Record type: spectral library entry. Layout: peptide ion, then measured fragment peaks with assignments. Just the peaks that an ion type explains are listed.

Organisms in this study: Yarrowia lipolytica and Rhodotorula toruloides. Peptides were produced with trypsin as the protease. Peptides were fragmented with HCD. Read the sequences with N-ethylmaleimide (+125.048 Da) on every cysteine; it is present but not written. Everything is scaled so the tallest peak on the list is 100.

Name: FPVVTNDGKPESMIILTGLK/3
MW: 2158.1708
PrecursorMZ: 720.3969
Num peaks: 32
120.080 24 immonium F
129.101 16 y1-H2O
147.111 8 y1
169.132 11 int. PV-CO
186.122 5 int. GK
197.127 12 int. PV
217.132 17 a2
227.102 6 int. PE
245.127 25 b2
296.195 10 int. PVV
317.219 8 y3
344.196 18 b3
415.268 6 a4
418.265 10 y4
443.264 15 b4
601.345 41 y11++
644.435 12 y6
671.373 96 y19+++
693.905 14 y13++
714.389 16 precursor-H2O+++
751.414 6 y14++
757.519 9 y7
773.379 8 b7
808.437 12 y15++
830.395 6 b8
858.962 70 y16++
908.495 100 y17++
958.030 93 y18++
975.589 15 y9
1006.554 27 y19++
1104.630 6 y10
1201.683 63 y11
Match confidence: confident

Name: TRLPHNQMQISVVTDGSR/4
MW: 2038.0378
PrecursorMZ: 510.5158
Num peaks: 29
175.118 3 y1
201.122 4 int. IS
217.080 4 int. TD
268.125 5 y5++
317.660 6 y6++
319.171 30 y3
360.197 4 b6++
369.521 4 b9+++
371.234 6 b3
424.229 23 b7++
434.198 26 y4
436.226 13 b11+++
489.749 27 b8++
506.014 5 precursor-H2O++++
535.246 79 y5
545.259 4 b9-NH3++
553.779 81 b9++
605.354 5 b5
610.320 32 b10++
616.307 5 y6-H2O
634.315 41 y6
644.832 100 b11-H2O++
653.837 35 b11++
694.366 35 b12-H2O++
703.375 20 b12++
733.383 14 y7
820.414 9 y8
916.460 6 y9-NH3
978.497 5 b8
Match confidence: confident

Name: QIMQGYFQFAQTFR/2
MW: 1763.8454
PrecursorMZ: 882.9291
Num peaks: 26
120.079 11 immonium F
136.075 9 immonium Y
175.117 11 y1
214.154 46 a2
224.139 7 b2-H2O
242.148 27 b2
260.107 15 int. MQ
317.128 7 int. MQG
355.178 9 b3-H2O
356.161 10 b3-NH3
373.189 12 b3
541.243 29 b5-NH3
551.291 12 y4
622.332 16 y5
687.832 10 y11-H2O++
704.306 8 b6-NH3
762.357 7 y12++
769.400 32 y6
873.928 91 precursor-H2O++
874.418 12 precursor-NH3++
897.460 35 y7
1044.527 69 y8
1207.588 41 y9
1264.612 100 y10
1392.667 44 y11
1523.709 76 y12
Match confidence: confident